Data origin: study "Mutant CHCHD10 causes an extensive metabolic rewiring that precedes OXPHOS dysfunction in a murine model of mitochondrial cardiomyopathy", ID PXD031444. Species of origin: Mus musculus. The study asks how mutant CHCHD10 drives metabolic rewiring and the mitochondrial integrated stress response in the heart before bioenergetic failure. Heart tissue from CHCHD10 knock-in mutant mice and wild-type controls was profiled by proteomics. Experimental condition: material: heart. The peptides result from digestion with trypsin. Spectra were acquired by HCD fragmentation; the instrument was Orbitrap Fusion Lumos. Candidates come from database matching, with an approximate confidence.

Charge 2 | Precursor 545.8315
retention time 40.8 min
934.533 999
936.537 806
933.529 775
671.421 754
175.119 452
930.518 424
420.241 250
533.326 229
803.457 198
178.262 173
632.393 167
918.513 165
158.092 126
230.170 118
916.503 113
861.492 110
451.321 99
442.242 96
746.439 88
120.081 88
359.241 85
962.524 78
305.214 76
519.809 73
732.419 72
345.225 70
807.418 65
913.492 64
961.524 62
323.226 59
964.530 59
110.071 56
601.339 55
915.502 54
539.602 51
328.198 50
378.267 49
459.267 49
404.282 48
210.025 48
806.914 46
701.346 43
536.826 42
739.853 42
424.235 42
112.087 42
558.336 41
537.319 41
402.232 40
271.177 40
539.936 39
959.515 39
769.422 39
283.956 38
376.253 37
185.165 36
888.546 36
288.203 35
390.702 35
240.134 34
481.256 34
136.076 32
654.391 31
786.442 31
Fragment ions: imm(R-NH3) (112.09), y_1-NH3 (158.09), y_1 (175.12), y_2-NH3 (271.18), y_2 (288.20), tag ion (305.21), y_3-NH3 (328.20), y_3 (345.23), b_1 (420.24), y_4-NH3 (442.24), y_4 (459.27), b_2 (533.33), precursor-H2O^2+ (536.83), precursor-NH3^2+ (537.32), y_5 (558.34), b_3 (632.39), y_6-NH3 (654.39), y_6 (671.42), b_4 (746.44), b_5 (803.46)
Plausible peptides:
* [+304.2071]-DIVNGLR | 99%
Modifications: a TMTpro tag on the N-terminus
Calculated mass: 1089.6467 Da
Precursor error: +1.6 ppm
Bond coverage: 6 of 6
Protein match: F-actin-capping protein subunit beta (Capzb, P47757)
Location: 238-244
Precursor neutral mass: 1089.648 Da